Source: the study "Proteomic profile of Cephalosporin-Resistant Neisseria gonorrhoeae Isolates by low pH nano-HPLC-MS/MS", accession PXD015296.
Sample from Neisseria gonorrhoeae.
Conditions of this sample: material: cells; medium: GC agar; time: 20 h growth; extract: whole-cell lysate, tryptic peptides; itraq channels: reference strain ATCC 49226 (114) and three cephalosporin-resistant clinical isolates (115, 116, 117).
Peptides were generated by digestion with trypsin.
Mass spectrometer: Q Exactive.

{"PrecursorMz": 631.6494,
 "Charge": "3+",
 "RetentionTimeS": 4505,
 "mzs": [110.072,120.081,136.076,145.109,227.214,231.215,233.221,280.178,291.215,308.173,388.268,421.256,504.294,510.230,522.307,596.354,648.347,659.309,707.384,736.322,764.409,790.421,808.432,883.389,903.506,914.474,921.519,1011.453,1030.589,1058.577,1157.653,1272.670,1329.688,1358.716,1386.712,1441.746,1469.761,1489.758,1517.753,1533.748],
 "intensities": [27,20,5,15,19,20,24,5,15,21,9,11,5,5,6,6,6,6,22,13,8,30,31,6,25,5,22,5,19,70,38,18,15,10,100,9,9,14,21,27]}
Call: (itraq4)-YITGQTLHVN(deam)GGMLM(ox)P, probability 0.70; (itraq4)-YITGQTLHVN(deam)GGM(ox)LMP, probability 0.25
Fragment ions for the leading candidate: 308.173 b1 | 421.256 b2 | 522.307 b3 | 707.384 b5 | 808.432 b6 | 921.519 b7 | 1058.577 b8 | 1157.653 b9 | 1272.670 b10 | 1329.688 b11 | 1386.712 b12 | 1517.753 b13 | 504.294 b3-H2O | 790.421 b6-H2O | 903.506 b7-H2O | 280.178 a1 | 1358.716 a12 | 1489.758 a13 | 110.072 Imm-H | 136.076 Imm-Y | 145.109 cleaved tag